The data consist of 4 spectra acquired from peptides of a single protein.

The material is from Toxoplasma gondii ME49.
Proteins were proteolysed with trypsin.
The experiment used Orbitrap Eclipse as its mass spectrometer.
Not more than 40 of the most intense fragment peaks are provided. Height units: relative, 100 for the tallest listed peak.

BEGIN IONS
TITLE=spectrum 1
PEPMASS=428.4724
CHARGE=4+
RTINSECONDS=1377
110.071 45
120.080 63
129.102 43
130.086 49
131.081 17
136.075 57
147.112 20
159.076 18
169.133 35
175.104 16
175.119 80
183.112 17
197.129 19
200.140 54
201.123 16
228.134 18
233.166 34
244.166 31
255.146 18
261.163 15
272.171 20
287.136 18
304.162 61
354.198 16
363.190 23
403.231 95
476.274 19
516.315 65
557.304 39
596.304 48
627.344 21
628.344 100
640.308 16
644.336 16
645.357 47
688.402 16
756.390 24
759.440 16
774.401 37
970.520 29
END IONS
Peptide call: TTGEHSKPVEELVER
Estimated probability: 99%
Close rivals: none found
Matched peaks: 110.07 (imm(H)), 175.12 (y1+), 287.14 (y2-NH3+), 304.16 (y2+), 403.23 (y3+), 516.32 (y4+), 627.34 (y5-H2O+), 645.36 (y5+), 756.39 (y6-H2O+), 774.40 (y6+), 970.52 (y8+)

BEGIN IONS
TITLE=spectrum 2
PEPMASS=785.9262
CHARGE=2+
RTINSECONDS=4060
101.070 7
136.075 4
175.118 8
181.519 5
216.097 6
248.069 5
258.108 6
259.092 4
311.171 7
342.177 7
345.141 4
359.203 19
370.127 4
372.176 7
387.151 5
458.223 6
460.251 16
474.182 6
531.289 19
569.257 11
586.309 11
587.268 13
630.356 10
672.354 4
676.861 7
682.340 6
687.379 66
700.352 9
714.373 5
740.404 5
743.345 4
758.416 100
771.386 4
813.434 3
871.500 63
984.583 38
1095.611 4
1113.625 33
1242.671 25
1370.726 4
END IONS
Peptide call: LSQEELIAGVATPSR
Estimated probability: 99%
Close rivals: none found
Matched peaks: 101.07 (imm(Q)), 175.12 (y1+), 216.10 (internal SQ), 258.11 (internal QE), 259.09 (internal EE), 311.17 (b3-H2O+), 342.18 (y3-NH3+), 345.14 (internal SQE), 359.20 (y3+), 372.18 (internal EEL), 387.15 (internal QEE), 458.22 (b4+), 460.25 (y4+), 474.18 (internal SQEE), 531.29 (y5+), 569.26 (b5-H2O+), 587.27 (b5+), 630.36 (y6+), 672.35 (a6+), 676.86 (y13-H2O++), 682.34 (b6-H2O+), 687.38 (y7+), 700.35 (b6+), 740.40 (y8-H2O+), 758.42 (y8+), 813.43 (b7+), 871.50 (y9+), 984.58 (y10+), 1095.61 (y11-H2O+), 1113.63 (y11+), 1242.67 (y12+), 1370.73 (y13+)

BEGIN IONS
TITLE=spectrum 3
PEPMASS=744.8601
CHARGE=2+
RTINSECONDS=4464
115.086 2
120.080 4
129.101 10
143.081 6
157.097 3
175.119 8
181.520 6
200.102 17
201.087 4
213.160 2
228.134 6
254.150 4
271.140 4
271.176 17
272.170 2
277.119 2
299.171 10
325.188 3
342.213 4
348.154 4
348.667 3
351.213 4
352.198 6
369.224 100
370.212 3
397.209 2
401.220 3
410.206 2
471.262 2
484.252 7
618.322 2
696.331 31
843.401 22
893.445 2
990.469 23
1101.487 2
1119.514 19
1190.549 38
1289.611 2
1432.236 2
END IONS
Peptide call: AAGVAEFFPDDPPR
Estimated probability: 99%
Close rivals: none found
Matched peaks: 115.09 (a2+), 120.08 (imm(F)), 129.10 (internal GV-CO), 143.08 (b2+), 157.10 (internal GV), 175.12 (y1+), 200.10 (b3+), 201.09 (internal AE), 228.13 (internal AGV), 271.18 (a4+), 272.17 (y2+), 277.12 (internal EF), 299.17 (b4+), 342.21 (a5+), 348.15 (internal AEF), 351.21 (y3-H2O+), 352.20 (b5-H2O+), 369.22 (y3+), 370.21 (b5+), 484.25 (y4+), 696.33 (y6+), 843.40 (y7+), 990.47 (y8+), 1101.49 (y9-H2O+), 1119.51 (y9+), 1190.55 (y10+), 1289.61 (y11+)

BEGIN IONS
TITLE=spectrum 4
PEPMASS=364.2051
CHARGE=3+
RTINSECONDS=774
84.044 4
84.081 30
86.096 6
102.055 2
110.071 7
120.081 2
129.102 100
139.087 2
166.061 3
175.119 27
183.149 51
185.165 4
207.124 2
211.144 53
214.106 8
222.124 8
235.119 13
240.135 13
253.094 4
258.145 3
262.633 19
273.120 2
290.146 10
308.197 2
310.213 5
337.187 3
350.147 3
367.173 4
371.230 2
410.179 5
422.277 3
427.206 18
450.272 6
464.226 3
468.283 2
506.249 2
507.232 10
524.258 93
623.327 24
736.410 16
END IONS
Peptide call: EKPLVPHDR
Estimated probability: 99%
Close rivals: none found
Matched peaks: 84.04 (imm(E-H2O)), 84.08 (imm(K-NH3)), 86.10 (imm(L/I)), 102.06 (a1+), 110.07 (imm(H)), 175.12 (y1+), 183.15 (internal PL-CO), 207.12 (internal PH-CO), 211.14 (internal PL), 214.11 (y3++), 235.12 (internal PH), 240.14 (b2-H2O+), 253.09 (internal HD), 258.15 (b2+), 262.63 (y4++), 273.12 (y2-NH3+), 290.15 (y2+), 310.21 (internal PLV), 337.19 (b3-H2O+), 350.15 (internal PHD), 410.18 (y3-NH3+), 427.21 (y3+), 450.27 (b4-H2O+), 468.28 (b4+), 506.25 (y4-H2O+), 507.23 (y4-NH3+), 524.26 (y4+), 623.33 (y5+), 736.41 (y6+)

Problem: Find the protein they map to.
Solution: Transmembrane protein (TGME49_311230, A0A125YPQ0).